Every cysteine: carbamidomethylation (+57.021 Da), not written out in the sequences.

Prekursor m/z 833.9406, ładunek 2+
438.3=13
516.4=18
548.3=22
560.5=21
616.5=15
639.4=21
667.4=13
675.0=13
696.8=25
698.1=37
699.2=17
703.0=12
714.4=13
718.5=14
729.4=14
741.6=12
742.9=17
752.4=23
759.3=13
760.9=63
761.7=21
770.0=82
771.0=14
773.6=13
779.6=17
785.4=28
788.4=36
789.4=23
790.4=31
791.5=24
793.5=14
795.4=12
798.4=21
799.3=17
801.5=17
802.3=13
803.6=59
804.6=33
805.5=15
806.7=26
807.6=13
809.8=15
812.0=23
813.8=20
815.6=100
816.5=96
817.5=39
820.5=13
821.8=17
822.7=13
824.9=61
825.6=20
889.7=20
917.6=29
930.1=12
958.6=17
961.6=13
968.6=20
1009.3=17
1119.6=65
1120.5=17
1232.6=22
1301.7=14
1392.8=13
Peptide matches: {"TRFVYHLSDLCKK": "98%"}
PTMs: only the fixed ones
Calculated mass: 1665.8661 Da
Share of listed intensity explained: 20%
From protein: Immunoglobulin J chain (JCHAIN, P01591)
Position in protein: 81-93
Precursor neutral mass: 1665.867 Da
Order not fixed by the main ion series: T1-Y5, H6-L7, S8-D9, C11-K12
Ions assigned: 548.3 (y4), 639.4 (a5), 667.4 (b5), 760.9 (b12^2+), 824.9 (p-H2O^2+), 917.6 (b7), 1119.6 (b9), 1120.5 (b9 isotope), 1232.6 (b10), 1392.8 (b11 or y11-NH3)

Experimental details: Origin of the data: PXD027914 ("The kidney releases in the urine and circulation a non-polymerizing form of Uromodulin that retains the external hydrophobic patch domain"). Sample origin: Homo sapiens. Sample conditions: method: Orbitrap Fusion Lumos, trypsin digest, CID. Proteins were subjected to digestion with trypsin. Fragmentation: CID. Fragments were measured at unit resolution, so match them within 0.5 m/z.